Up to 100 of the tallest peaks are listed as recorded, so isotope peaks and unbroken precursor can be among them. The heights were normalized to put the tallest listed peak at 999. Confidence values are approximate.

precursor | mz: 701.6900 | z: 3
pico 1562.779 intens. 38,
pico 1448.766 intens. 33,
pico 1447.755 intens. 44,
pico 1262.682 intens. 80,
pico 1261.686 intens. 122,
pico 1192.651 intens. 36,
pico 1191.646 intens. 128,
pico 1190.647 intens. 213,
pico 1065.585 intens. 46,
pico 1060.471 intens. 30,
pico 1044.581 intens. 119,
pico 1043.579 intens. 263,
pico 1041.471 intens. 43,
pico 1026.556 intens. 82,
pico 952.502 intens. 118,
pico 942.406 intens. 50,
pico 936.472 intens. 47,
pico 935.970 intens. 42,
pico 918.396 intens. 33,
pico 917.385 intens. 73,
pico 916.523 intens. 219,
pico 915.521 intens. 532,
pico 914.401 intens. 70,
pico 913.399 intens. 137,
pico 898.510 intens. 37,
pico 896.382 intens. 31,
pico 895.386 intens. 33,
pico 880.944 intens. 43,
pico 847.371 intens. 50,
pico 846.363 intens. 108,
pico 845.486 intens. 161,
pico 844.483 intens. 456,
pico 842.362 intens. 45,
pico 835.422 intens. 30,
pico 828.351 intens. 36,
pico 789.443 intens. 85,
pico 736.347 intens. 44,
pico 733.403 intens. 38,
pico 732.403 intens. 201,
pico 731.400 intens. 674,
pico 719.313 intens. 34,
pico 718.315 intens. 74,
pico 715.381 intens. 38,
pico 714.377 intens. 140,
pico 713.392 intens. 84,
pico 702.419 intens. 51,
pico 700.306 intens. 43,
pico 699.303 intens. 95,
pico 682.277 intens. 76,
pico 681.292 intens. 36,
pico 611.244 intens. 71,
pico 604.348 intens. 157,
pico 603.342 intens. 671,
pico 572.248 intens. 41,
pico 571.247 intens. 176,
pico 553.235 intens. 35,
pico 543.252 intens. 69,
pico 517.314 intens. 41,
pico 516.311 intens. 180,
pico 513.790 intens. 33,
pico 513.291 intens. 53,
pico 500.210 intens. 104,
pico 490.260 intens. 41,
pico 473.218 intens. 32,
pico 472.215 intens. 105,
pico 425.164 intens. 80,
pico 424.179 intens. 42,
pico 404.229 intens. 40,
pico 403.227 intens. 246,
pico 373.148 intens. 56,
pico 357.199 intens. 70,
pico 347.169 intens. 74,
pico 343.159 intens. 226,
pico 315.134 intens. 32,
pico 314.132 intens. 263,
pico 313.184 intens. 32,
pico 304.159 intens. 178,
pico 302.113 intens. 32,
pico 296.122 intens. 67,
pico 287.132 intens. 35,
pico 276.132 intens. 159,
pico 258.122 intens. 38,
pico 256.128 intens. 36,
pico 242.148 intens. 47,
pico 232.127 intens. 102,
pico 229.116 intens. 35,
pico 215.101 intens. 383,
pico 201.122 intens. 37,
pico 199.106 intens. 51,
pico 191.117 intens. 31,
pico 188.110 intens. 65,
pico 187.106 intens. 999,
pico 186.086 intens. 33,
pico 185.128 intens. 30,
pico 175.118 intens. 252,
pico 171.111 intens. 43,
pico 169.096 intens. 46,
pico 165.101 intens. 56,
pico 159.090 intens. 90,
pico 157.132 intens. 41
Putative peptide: DVQPTDWAFQALQSLVER (confidence 99%)
PTMs: none
Formula: C94H143N25O30
Calculated monoisotopic mass: 2102.0433 Da
Cleavages seen: 15 of 17
Observed mass: 2102.048 Da
Peptide ends: one end was not made by the enzyme
Marked peaks: 157.132 internal AL-CO; 159.090 imm W; 171.111 internal PT-CO; 175.118 y1; 185.128 internal AL; 187.106 a2; 188.110 a2 isotope; 199.106 internal PT; 201.122 internal SL; 215.101 b2; 229.116 internal VE; 242.148 internal LQ; 258.122 internal WA; 276.132 internal FQ; 287.132 y2-NH3; 296.122 internal PTD-H2O; 302.113 internal DW; 304.159 y2; 313.184 internal QAL; 314.132 internal PTD; 315.134 internal PTD isotope; 343.159 b3; 347.169 internal AFQ; 357.199 y6-H2O 2+; 373.148 internal DWA; 403.227 y3; 404.229 y3 isotope; 500.210 internal PTDW; 513.291 y9-H2O 2+; 513.790 y9-H2O 2+ isotope; 516.311 y4; 517.314 y4 isotope; 571.247 internal PTDWA; 572.248 internal PTDWA isotope; 603.342 y5; 604.348 y5 isotope; 713.392 y6-H2O; 714.377 y6-NH3; 715.381 y6-NH3 isotope; 718.315 internal PTDWAF; 719.313 internal PTDWAF isotope; 731.400 y6; 732.403 y6 isotope; 733.403 y6 2nd isotope; 842.362 b7; 844.483 y7; 845.486 y7 isotope; 880.944 y15 2+; 895.386 b8-H2O; 896.382 b8-H2O isotope; 913.399 b8; 914.401 b8 isotope; 915.521 y8; 916.523 y8 isotope; 935.970 y16-H2O 2+; 936.472 y16-H2O 2+ isotope; 1026.556 y9-NH3; 1043.579 y9; 1044.581 y9 isotope; 1060.471 b9; 1190.647 y10; 1191.646 y10 isotope; 1192.651 y10 2nd isotope; 1261.686 y11; 1262.682 y11 isotope; 1447.755 y12; 1448.766 y12 isotope; 1562.779 y13

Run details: Proteolysis: trypsin. Instrument used: Q Exactive. Fragmentation used: HCD.